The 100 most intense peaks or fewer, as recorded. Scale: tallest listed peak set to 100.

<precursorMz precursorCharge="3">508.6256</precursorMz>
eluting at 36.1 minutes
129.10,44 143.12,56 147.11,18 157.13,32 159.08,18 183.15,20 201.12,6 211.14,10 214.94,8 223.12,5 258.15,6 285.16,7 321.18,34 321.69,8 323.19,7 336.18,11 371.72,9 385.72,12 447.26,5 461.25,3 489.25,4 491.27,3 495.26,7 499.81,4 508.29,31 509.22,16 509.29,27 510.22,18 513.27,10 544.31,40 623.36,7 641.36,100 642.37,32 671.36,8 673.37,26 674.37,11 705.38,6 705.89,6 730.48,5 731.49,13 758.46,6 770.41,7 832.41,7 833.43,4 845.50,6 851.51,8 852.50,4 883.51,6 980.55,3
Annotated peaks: 147.11: y1 +K, 447.26: y4 +TAQ, 544.31: y5 +P, 641.36: y6 +P, 321.18: y6++, 851.51: y8 +PL, 673.37: b6, 385.72: b7++ +P, 883.51: b8 +L, 129.10: y1-H2O, 258.15: y2-NH3, 623.36: y6-H2O, 157.13: a2, 183.15: internal-PL-CO, 211.14: internal-PL, 489.25: internal-M(+15.99)NKV, 495.26: internal-PPTAQ, 321.69: y6++ M+1, 642.37: y6 M+1, 674.37: b6 M+1
Best match: ALM(+15.99)NKVPLPPTAQK
Conf.: 0.90
Other possibilities: none close
Matched intensity: 58% | Backbone bonds with an ion: 6 of 13 | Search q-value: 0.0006 | Protein: Histone H2A (PF3D7_0320900, O97320) | Protein positions: 140-153

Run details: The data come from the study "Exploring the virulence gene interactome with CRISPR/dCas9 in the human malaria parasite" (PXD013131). Species of origin: Plasmodium falciparum 3D7. The sample: strain: 3D7. The peptides come from proteins digested with trypsin. The peptide ions were fragmented by HCD; the mass spectrometer was Q Exactive HF-X.